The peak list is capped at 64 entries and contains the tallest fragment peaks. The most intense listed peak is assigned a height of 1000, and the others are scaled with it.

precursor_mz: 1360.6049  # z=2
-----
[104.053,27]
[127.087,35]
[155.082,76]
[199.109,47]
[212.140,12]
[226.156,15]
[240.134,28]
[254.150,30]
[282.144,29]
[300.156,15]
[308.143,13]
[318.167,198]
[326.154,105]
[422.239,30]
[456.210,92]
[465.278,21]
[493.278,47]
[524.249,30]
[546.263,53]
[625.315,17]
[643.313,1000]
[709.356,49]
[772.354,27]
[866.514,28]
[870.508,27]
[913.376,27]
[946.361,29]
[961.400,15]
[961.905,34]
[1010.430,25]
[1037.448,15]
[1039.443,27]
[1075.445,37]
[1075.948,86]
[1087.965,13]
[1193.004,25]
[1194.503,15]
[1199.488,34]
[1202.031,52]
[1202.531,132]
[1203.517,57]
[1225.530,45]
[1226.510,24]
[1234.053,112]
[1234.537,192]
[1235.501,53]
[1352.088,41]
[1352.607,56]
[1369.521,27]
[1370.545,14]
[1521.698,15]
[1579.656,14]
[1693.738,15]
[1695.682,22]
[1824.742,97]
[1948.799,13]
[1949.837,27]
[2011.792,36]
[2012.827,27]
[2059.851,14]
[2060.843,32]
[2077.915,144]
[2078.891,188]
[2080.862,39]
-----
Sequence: GPVPAATN[Deamidated]GC[Carbamidomethyl]TGDANGHLQEEPPMPTT
Match confidence: 0.90
Runners-up: nothing close
Mods: deamidation on N8 and carbamidomethylation on C10; Molecular formula: C112H174N32O43S2; Monoisotopic mass: 2719.1854 Da; Error: +3.6 ppm; Share of listed intensity explained: 66%; Species: Homo sapiens
Fragment ions: 104.053 (M immonium); 127.087 (a2); 155.082 (b2); 199.109 (int(PT)); 226.156 (a3); 240.134 (int(PAA)); 254.150 (b3); 300.156 (y3-H2O); 318.167 (y3); 326.154 (int(PPM)); 422.239 (b5); 456.210 (int(PAATN[Deamidated])); 493.278 (b6); 546.263 (y5); 643.313 (y6); 709.356 (b8); 772.354 (y7); 1010.430 (b11-NH3); 1039.443 (b21++); 1087.965 (b22++); 1193.004 (b24-H2O++); 1199.488 (b13); 1202.031 (b24++); 1202.531 (b24++ isotope); 1225.530 (y24-NH3++); 1234.053 (y24++); 1352.088 (precursor-NH3++); 1521.698 (y14); 1693.738 (y16); 2059.851 (b21-H2O); 2060.843 (b21-NH3); 2077.915 (b21)

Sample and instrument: The biological material was derived from Homo sapiens. Sample details: extract: whole proteome; method: triplex SILAC (light/medium/heavy), basic reversed-phase fractionation, Q Exactive; silac mix: light DMSO, medium lenalidomide 1 uM, heavy lenalidomide 10 uM; fraction: 12. Fragmentation type: HCD.